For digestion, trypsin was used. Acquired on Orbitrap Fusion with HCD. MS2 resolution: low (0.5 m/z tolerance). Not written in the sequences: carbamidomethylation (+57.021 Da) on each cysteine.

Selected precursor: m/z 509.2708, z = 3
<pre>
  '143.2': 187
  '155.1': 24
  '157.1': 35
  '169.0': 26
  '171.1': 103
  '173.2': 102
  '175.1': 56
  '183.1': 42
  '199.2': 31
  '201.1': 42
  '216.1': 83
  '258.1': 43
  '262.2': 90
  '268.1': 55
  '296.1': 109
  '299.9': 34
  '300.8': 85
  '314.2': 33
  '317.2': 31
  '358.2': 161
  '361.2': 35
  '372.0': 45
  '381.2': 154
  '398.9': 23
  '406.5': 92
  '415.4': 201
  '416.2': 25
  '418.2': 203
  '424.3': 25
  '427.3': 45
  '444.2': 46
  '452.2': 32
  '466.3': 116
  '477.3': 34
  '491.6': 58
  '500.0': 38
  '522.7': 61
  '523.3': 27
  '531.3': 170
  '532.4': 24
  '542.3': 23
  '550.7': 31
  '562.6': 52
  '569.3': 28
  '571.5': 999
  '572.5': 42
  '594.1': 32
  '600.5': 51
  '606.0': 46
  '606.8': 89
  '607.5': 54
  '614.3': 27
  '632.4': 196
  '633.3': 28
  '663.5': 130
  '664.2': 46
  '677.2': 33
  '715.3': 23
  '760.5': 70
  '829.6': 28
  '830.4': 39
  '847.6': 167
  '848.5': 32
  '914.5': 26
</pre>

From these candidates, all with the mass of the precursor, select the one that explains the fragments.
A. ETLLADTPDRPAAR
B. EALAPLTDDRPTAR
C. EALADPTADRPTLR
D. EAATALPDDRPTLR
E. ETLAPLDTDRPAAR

Answer: B, EALAPLTDDRPTAR. b and y ions that find a matching peak: 3 for A, 15 for B, 8 for C, 5 for D and 3 for E.

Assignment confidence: almost certain, 99%
Labelled peaks:
| m/z | ion |
|---|---|
| 157.1 | y(1)-H2O |
| 173.2 | a(2) |
| 175.1 | y(1) |
| 201.1 | b(2) |
| 296.1 | b(3)-H2O |
| 300.8 | y(5)++ |
| 314.2 | b(3) |
| 358.2 | y(6)++ |
| 381.2 | y(10)+++ |
| 406.5 | b(8)++ |
| 444.2 | y(4) |
| 466.3 | y(8)++ or y(13)+++ |
| 571.5 | y(10)++ |
| 600.5 | y(5) |
| 606.8 | y(11)++ |
| 663.5 | y(12)++ |
| 715.3 | y(6) |
| 830.4 | y(7) |